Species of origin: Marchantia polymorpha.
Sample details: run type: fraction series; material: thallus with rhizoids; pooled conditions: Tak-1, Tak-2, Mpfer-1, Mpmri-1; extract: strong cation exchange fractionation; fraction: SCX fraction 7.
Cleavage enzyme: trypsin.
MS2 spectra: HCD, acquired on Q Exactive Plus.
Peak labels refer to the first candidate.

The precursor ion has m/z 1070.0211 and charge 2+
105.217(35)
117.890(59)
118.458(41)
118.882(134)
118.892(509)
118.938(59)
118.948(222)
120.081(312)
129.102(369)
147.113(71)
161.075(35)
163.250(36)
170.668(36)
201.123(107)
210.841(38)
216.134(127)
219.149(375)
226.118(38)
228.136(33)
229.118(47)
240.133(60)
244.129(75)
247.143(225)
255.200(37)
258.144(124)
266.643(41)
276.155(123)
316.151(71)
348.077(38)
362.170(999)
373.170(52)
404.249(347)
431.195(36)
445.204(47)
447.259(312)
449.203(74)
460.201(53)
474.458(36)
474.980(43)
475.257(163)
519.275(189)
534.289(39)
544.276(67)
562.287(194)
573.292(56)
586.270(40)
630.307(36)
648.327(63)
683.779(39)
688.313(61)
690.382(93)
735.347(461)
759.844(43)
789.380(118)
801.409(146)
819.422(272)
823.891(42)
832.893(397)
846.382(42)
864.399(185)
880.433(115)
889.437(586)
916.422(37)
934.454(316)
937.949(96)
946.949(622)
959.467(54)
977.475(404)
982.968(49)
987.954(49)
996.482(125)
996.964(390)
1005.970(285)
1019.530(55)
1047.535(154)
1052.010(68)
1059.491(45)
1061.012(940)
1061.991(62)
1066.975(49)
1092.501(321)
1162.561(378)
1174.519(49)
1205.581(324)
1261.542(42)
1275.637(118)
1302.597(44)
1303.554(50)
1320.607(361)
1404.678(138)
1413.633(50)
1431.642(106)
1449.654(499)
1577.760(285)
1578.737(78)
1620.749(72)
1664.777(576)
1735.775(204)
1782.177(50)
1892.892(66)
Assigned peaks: 147.11 is y1 +K, 276.16 is y2 +E, 404.25 is y3 +K, 519.28 is y4 +D, 648.33 is y5 +E, 735.35 is y6 +S, 864.40 is y7 +E, 977.48 is y8 +L, 1092.50 is y9 +D, 1205.58 is y10 +L, 1320.61 is y11 +D, 1449.65 is y12 +E, 1577.76 is y13 +K, 789.38 is y13^2, 1664.78 is y14 +S, 832.89 is y14^2, 889.44 is y15^2 +I, 1892.89 is y16 +D, 946.95 is y16^2, 996.48 is y17^2 +V, 247.14 is b2 +FV, 362.17 is b3 +D, 475.26 is b4 +I, 562.29 is b5 +S, 690.38 is b6 +K, 819.42 is b7 +E, 934.45 is b8 +D, 1047.54 is b9 +L, 1162.56 is b10 +D, 1275.64 is b11 +L, 1404.68 is b12 +E, 1620.75 is b14 +SE, 1735.78 is b15 +D, 996.96 is b17^2 +KE, 129.10 is y1-18, 258.14 is y2-18, 630.31 is y5-18, 846.38 is y7-18, 959.47 is y8-18, 1302.60 is y11-18, 1431.64 is y12-18, 823.89 is y14-18^2, 880.43 is y15-18^2, 937.95 is y16-18^2, 544.28 is b5-18, 801.41 is b7-18, 987.95 is b17-18^2, 219.15 is a2, 447.26 is a4, 534.29 is a5, 1061.01 is prec-18^2, 201.12 is IS internal, 216.13 is SK internal, 229.12 is DI internal, 244.13 is DK internal, 316.15 is DIS internal, 373.17 is KED internal, 460.20 is SKED internal, 120.08 is immonium F
Possible identities: {"FVDISKEDLDLESEDKEK": "secure, 99%"}
Modified residues: none | Calculated monoisotopic mass: 2138.0267 Da | Precursor mass error: +0.5 ppm | Intensity explained: 82% | Cleavages seen: 17 of 17 | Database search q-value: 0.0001 | Observed mass: 2138.028 Da | Order not shown by the fragments: none